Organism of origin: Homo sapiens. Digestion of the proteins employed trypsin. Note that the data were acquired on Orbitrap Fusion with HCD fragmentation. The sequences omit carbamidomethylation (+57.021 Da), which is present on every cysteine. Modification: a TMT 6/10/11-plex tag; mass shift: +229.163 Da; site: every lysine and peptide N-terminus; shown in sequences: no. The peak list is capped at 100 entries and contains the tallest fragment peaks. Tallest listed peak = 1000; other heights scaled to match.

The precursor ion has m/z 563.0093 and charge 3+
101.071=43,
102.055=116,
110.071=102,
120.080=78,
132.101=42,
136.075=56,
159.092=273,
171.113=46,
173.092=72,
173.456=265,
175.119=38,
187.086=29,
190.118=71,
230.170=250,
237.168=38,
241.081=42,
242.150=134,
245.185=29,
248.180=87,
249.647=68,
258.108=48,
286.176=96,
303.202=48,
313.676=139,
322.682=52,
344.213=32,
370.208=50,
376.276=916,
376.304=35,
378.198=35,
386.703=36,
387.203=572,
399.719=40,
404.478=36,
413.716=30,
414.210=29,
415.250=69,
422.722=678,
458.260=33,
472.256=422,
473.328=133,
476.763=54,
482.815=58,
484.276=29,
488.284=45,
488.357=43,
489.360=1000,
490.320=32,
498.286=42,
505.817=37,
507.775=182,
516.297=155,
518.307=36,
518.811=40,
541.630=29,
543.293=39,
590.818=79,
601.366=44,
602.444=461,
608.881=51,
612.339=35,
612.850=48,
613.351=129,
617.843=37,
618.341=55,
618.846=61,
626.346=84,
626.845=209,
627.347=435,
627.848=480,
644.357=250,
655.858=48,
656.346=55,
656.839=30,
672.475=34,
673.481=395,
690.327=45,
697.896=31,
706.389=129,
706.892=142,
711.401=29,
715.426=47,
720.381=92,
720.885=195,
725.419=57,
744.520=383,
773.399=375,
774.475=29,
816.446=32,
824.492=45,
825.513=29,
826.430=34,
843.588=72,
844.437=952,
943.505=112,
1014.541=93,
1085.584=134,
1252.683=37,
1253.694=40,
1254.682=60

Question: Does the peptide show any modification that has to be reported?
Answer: Nope.

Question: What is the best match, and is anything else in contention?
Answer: NATQEAVAALLK (firm, 99%)

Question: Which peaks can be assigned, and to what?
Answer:
immonium Q	101.071
immonium E	102.055
int(AV)	171.113
int(AT)	173.092
whole tag	230.170
int(AVA)	242.150
y2++	245.185
int(QE)	258.108
b1	344.213
y1	376.276
b2	415.250
y2	489.360
b3-H2O	498.286
b3	516.297
y3	602.444
b4-H2O	626.346
b4	644.357
y4	673.481
y5	744.520
b5	773.399
a6	816.446
b6-H2O	826.430
y6	843.588
b6	844.437
b7	943.505
b8	1014.541
b9	1085.584

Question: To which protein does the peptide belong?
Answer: Multiple PDZ domain protein (MPDZ, O75970), residues 1782 to 1793.

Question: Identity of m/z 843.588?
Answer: The peak at m/z 843.588 is assigned to y6, which represents the last 6 residues (VAALLK), charge 1+.

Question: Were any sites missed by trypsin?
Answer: No, none.

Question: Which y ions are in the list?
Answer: y1, y2, y3, y4, y5 and y6.